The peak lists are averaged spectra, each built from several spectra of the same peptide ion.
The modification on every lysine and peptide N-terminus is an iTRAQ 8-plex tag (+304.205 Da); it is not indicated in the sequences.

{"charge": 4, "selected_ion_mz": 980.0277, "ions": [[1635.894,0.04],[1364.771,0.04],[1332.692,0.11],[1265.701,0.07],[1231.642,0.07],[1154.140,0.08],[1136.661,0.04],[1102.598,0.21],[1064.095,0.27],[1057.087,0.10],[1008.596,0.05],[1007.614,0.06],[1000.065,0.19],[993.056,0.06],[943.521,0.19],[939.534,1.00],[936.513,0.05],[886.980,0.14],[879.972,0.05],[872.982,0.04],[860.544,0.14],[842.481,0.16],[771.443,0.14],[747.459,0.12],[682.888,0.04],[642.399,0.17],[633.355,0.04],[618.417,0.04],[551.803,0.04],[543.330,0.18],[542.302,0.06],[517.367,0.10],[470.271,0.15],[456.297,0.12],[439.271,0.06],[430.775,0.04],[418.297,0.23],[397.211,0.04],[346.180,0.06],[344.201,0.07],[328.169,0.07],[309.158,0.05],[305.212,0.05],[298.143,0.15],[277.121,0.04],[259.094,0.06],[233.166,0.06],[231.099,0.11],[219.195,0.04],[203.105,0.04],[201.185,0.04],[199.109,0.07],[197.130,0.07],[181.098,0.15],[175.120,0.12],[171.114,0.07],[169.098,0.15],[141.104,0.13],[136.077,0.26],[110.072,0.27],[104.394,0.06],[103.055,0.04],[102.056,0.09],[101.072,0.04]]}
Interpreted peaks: 175.120 y1 | 456.297 y4 | 543.330 y5 | 642.399 y6 | 771.443 y7 | 842.481 y8 | 939.534 y9 | 470.271 y9++ | 1102.598 y10 | 551.803 y10++ | 1231.642 y11 | 1332.692 y12 | 418.297 b1 | 517.367 b2 | 618.417 b3 | 747.459 b4 | 860.544 b5 | 1007.614 b6 | 1136.661 b7 | 1265.701 b8 | 1364.771 b9 | 1635.894 b12 | 886.980 b13++ | 943.521 b14++ | 1000.065 b15++ | 1064.095 b16++ | 439.271 y4-NH3 | 1154.140 b18-H2O++ | 141.104 internal PA-CO | 169.098 internal PA | 171.114 internal VA | 181.098 internal PT-H2O | 199.109 internal PT | 203.105 internal TE-CO | 231.099 internal TE | 259.094 internal EE | 277.121 internal FE | 298.143 internal PAE | 328.169 internal PTF-H2O | 346.180 internal PTF | 397.211 internal PAEV | 101.072 Imm-Q | 102.056 Imm-E | 110.072 Imm-H | 136.077 Imm-Y | 305.212 cleaved tag
Sequence: IVTEIFEEVAEAHLIQPTFITEYPAEVSPLAR
Match probability: 0.99
PTMs: only the fixed ones
Formula: C174[13C]7H282N41[15N]O54
Theoretical neutral mass: 3916.0817 Da
Matched intensity: 87%
From protein: Lysine--tRNA ligase (lysS, P0A8N3)
Taxon: Escherichia coli

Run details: The material is from Escherichia coli. Frag. method: HCD.